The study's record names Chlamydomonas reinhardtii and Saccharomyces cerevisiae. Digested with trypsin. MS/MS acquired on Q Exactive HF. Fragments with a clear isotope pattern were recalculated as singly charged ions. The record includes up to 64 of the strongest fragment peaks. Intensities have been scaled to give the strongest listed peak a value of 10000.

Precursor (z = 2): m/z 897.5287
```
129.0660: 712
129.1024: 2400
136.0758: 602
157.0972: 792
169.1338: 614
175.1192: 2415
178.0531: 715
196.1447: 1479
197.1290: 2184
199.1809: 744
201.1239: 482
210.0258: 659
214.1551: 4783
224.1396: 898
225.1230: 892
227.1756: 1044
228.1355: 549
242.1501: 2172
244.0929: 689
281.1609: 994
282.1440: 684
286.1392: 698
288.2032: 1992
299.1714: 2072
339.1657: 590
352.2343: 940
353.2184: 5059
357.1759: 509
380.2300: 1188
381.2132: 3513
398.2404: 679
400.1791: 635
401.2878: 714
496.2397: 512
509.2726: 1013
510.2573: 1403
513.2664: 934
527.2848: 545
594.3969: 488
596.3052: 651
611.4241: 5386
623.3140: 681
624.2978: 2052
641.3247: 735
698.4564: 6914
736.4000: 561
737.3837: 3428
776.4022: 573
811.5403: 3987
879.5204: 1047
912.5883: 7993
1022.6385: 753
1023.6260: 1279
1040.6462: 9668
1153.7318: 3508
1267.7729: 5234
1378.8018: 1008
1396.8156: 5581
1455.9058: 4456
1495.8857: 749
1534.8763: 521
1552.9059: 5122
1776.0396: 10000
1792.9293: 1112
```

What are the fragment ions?
y1 = 175.12 | y2 = 288.20 | y3 = 401.29 | y5 = 611.42 | y6 = 698.46 | y7 = 811.54 | y8 = 912.59 | y9 = 1040.65 | y10 = 1153.73 | y11 = 1267.77 | y12 = 1396.82 | y13 = 1495.89 | y14 = 1552.91 | b2 = 242.15 | b3 = 299.17 | b4 = 398.24 | b5 = 527.28 | b6 = 641.32 | y5-NH3 = 594.40 | y9-H2O = 1022.64 | y9-NH3 = 1023.63 | y12-H2O = 1378.80 | b2-H2O = 224.14 | b2-NH3 = 225.12 | b3-H2O = 281.16 | b3-NH3 = 282.14 | b4-H2O = 380.23 | b4-NH3 = 381.21 | b5-H2O = 509.27 | b5-NH3 = 510.26 | b6-H2O = 623.31 | b6-NH3 = 624.30 | b7-H2O = 736.40 | b7-NH3 = 737.38 | a2 = 214.16 | int GV-CO = 129.10 | int GV = 157.10 | int LI-CO = 199.18 | int LS = 201.12 | int LI = 227.18 | int NL = 228.14 | int EN = 244.09 | int GVE = 286.14 | int ENL-H2O = 339.17 | int ENL = 357.18

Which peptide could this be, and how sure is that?
QIGVENLQTLSPLILR
Confidence: 99%
Other contenders: none

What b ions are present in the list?
b2, b3, b4, b5 and b6.

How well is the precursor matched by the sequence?
The error is +1.0 ppm relative to the theoretical m/z of 897.5278.